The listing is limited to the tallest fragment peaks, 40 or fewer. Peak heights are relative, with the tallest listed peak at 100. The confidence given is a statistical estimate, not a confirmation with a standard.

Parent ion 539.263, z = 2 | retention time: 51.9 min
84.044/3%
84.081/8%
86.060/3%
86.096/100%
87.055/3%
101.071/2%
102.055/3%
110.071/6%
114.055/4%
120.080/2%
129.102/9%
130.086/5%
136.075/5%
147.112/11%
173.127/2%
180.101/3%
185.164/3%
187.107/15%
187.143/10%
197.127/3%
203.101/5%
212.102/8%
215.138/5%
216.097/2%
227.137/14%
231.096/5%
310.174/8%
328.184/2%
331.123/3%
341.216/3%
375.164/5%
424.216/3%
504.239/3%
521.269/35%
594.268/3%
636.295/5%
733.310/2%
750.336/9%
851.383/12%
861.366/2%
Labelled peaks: 84.081: K-NH3 immonium; 86.060: a1; 86.096: L/I immonium; 87.055: N immonium; 114.055: b1; 129.102: y1-H2O; 130.086: y1-NH3; 136.075: Y immonium; 147.112: y1; 187.143: internal-LT-CO; 197.127: internal-LT-H2O; 212.102: internal-PN; 215.138: internal-LT; 216.097: internal-TN; 227.137: b2; 310.174: y2; 328.184: b3; 331.123: internal-TND; 375.164: internal-PNY; 424.216: y3; 504.239: y4-NH3; 521.269: y4; 636.295: y5; 733.310: y6-NH3; 750.336: y6; 851.383: y7
Rank 1: [Acetyl]-ALTNDPNYK
Confidence: confident
Calculated mass: 1076.5138 Da
Share of listed intensity explained: 83%
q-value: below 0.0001
From protein: Glucose-6-phosphate isomerase (GPI, A0A671TJT3)
Species: Sparus aurata
Order taken from the database: none

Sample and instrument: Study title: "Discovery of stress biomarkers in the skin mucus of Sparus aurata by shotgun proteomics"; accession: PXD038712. The specimen is from Sparus aurata. Experimental condition: material: skin mucus; treatment: hypoxia. The peptides come from proteins digested with trypsin. Mass spectrometer used: Q Exactive.